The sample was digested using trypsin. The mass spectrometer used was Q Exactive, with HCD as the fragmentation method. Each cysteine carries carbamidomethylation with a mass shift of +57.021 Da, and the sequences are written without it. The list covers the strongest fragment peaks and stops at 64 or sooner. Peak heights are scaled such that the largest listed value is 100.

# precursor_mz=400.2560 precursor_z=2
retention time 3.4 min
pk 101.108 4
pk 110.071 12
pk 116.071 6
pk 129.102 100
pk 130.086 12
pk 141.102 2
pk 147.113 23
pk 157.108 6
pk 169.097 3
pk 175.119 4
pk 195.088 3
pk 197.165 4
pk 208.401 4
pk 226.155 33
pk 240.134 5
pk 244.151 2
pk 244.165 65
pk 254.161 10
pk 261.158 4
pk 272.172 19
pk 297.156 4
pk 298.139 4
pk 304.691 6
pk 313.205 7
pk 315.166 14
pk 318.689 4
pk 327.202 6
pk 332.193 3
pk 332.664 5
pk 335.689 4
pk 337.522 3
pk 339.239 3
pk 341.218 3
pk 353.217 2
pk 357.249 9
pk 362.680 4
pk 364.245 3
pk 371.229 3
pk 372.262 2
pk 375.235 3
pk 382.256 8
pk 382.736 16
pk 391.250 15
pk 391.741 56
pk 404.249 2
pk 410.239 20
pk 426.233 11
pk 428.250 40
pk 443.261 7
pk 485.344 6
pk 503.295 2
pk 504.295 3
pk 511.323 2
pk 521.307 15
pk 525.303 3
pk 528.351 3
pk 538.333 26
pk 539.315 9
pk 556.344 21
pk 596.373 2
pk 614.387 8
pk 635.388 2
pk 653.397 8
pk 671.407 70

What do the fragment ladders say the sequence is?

At charge 2+, a precursor m/z of 400.2560 gives a neutral mass of 798.497 Da.

Stepping through the y ions from the C-terminus, beginning from water plus a proton (19.018):
y1 147.113: +128.095 = K
y2 244.165: +97.052 = P
y3 357.249: +113.084 = L/I
y4 485.344: +128.095 = K
y5 614.387: +129.043 = E
y6 671.407: +57.020 = G
From the final y ion to the whole peptide (MH+): 128.10 = K

b ladder, read from the N-terminal end, beginning with a proton (1.007):
b? 315.166: +314.159 = perhaps K + W (order unknown)
b? 443.261: +128.095 = K
b? 556.344: +113.083 = L/I
b? 653.397: +97.053 = P
Delta (MH+ - H2O - last b): 128.10 = K

The sequence assigned to this spectrum is KGEKLPK, and its computed mass is 798.496 Da. These steps cannot tell L from I.

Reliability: almost certain, 99%
Peak assignments: 101.108 = a(1)+, 129.102 = y(1)-H2O+, 130.086 = y(1)-NH3+, 147.113 = y(1)+, 169.097 = b(2)-NH3+, 226.155 = y(2)-H2O+, 244.165 = y(2)+, 297.156 = b(3)-H2O+, 298.139 = b(3)-NH3+, 315.166 = b(3)+, 318.689 = b(6)-NH3++, 327.202 = b(6)++, 339.239 = y(3)-H2O+, 353.217 = int EKL-H2O, 357.249 = y(3)+, 371.229 = int EKL, 391.250 = prec-H2O++, 391.741 = prec-NH3++, 426.233 = b(4)-NH3+, 428.250 = int GEKL, 443.261 = b(4)+, 485.344 = y(4)+, 528.351 = a(5)+, 538.333 = b(5)-H2O+, 539.315 = b(5)-NH3+, 556.344 = b(5)+, 596.373 = y(5)-H2O+, 614.387 = y(5)+, 635.388 = b(6)-H2O+, 653.397 = b(6)+, 671.407 = y(6)+